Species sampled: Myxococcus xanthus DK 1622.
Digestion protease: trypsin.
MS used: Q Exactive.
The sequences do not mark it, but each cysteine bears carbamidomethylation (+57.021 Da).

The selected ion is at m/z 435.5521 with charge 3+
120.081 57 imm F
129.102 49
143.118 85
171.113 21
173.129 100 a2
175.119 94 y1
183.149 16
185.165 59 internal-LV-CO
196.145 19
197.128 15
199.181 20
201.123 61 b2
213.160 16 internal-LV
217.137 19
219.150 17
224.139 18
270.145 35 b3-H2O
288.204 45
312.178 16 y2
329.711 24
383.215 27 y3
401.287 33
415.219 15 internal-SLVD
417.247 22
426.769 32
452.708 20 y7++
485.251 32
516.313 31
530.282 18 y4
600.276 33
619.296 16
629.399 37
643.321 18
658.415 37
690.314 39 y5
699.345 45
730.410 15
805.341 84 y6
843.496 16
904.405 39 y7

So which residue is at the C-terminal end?
That is arginine (R).

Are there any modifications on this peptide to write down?
No, none to report.

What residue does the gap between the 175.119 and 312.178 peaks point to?
That is a gap of 137.059, so it matches histidine (H) (residue mass 137.059).

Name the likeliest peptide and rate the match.
- LSSLVDCFAHR, 99%

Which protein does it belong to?
GTP cyclohydrolase I (MXAN_2955, Q1D858), residues 101 to 111.

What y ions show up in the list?
y1, y2, y3, y4, y5, y6 and y7.